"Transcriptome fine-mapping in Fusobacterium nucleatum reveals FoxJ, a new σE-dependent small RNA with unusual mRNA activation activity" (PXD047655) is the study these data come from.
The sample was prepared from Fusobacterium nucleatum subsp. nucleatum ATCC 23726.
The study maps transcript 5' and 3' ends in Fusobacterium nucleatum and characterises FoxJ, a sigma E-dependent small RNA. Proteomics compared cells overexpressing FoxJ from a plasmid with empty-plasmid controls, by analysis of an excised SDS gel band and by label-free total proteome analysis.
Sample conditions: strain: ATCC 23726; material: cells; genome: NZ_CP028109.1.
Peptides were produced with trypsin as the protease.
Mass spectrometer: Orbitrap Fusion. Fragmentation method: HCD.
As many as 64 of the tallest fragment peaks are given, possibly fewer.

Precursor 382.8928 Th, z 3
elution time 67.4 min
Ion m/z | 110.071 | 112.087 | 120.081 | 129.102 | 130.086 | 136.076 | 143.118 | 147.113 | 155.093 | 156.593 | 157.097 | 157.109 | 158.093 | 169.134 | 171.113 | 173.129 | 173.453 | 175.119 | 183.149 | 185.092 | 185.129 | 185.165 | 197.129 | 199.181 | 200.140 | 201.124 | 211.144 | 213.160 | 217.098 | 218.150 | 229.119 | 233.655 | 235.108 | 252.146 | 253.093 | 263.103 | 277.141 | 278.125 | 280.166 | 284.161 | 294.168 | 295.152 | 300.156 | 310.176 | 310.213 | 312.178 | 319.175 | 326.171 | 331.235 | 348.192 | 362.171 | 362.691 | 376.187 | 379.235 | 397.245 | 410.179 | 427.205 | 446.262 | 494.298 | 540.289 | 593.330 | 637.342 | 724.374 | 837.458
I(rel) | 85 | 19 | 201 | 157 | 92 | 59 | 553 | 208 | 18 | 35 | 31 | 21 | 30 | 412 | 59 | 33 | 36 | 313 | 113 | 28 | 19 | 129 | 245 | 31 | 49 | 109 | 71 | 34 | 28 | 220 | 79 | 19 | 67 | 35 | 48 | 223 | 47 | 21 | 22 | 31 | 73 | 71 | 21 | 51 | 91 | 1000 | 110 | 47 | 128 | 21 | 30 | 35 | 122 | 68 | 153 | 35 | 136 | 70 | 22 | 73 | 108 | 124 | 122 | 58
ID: LPVISPIDHR (0.50); else IPVISPIDHR (0.50)
The I/L forms fit the peaks equally well.
Measured neutral mass: 1145.657 Da
Fragment annotation, taking the likeliest candidate: 110.071 [immonium H], 112.087 [immonium R-NH3], 156.593 [y(2)++], 157.109 [y(1)-H2O], 158.093 [y(1)-NH3], 175.119 [y(1)], 183.149 [a(2)], 211.144 [b(2)], 294.168 [y(2)-H2O], 295.152 [y(2)-NH3], 310.213 [b(3)], 312.178 [y(2)], 319.175 [y(5)++], 326.171 [internal PID], 362.691 [y(6)++], 397.245 [internal PVIS], 410.179 [y(3)-NH3], 427.205 [y(3)], 494.298 [internal PVISP], 540.289 [y(4)], 637.342 [y(5)], 724.374 [y(6)], 837.458 [y(7)]